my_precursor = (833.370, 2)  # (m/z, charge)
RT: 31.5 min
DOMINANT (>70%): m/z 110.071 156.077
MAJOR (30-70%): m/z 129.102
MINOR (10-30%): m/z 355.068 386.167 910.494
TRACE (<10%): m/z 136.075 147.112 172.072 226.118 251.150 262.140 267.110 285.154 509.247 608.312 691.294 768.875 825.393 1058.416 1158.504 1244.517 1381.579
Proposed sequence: NGLHSVVDDDLDTEH [high]
Mods: none | Calculated mass: 1664.7278 Da | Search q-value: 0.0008 | From protein: Extracellular serine/threonine protein kinase FAM20C (FAM20C, Q8IXL6) | Location: 564-578 | Observed mass: 1664.725 Da
Peak labels:
110.071 imm(H)
156.077 y1
172.072 b2
251.150 int LH
267.110 y2-H2O
285.154 b3
386.167 y3
509.247 b5
608.312 b6
691.294 y12++
1058.416 y9
1244.517 y11
1381.579 y12

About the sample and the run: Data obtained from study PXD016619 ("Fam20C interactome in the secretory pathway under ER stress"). Organism: Homo sapiens. Digestion of the proteins employed trypsin. Precursors were fragmented using HCD; instrument: Q Exactive.